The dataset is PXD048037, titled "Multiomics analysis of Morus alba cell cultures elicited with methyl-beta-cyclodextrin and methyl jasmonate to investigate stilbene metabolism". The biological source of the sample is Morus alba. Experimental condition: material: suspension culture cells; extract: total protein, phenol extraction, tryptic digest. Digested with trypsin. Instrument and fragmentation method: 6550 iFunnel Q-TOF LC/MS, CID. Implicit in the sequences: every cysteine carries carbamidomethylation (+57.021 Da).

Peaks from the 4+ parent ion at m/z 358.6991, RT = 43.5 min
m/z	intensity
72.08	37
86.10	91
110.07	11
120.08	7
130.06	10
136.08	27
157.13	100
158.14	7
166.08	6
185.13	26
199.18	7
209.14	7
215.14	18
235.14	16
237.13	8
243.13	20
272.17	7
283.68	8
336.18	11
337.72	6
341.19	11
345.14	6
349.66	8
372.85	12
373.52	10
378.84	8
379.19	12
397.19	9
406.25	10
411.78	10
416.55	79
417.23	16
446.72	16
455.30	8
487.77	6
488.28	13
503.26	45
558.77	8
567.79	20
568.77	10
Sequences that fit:
1. AILELVHSAEHGR (prob. 90%)
Chemical formula: C62H102N20O19
Backbone bonds with an ion: 5 of 12
Protein: 2-oxoadipate dioxygenase/decarboxylase (L484_021088, W9R1L8)
Order taken from the database: A1-I2, H7-R13
Ions assigned:
72.08	37	imm. V
86.10	91	imm. L/I
110.07	11	imm. H
120.08	7	?
130.06	10	?
136.08	27	?
157.13	100	a2
158.14	7	?
166.08	6	?
185.13	26	b2
199.18	7	?
209.14	7	?
215.14	18	internal-LE-CO
235.14	16	?
237.13	8	internal-VH
243.13	20	internal-LE
272.17	7	?
283.68	8	?
336.18	11	?
337.72	6	?
341.19	11	?
345.14	6	?
349.66	8	?
372.85	12	?
373.52	10	?
378.84	8	?
379.19	12	?
397.19	9	y7 2+
406.25	10	?
411.78	10	?
416.55	79	y11 3+
417.23	16	?
446.72	16	y8 2+
455.30	8	?
487.77	6	?
488.28	13	?
503.26	45	y9 2+
558.77	8	y10-H2O 2+
567.79	20	y10 2+
568.77	10	?